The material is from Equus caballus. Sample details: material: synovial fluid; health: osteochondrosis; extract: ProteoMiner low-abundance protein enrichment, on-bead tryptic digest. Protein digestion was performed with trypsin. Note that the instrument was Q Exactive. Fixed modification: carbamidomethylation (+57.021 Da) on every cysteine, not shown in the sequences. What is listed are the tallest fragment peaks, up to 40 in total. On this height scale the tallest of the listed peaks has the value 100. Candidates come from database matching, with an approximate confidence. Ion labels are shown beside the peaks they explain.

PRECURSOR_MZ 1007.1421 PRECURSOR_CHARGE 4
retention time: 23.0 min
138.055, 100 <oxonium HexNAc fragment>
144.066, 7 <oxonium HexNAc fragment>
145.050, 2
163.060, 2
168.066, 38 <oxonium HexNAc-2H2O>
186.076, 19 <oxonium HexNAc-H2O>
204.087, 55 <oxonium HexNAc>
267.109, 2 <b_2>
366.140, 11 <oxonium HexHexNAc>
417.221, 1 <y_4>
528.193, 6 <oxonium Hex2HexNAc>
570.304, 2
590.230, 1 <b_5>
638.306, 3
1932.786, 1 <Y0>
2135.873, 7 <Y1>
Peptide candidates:
#1 HEEGHMLNCTCFGQGR, glycosylated (about 2093 Da of glycan, composition uncertain), highly likely, 90%
Measured neutral mass: 4024.539 Da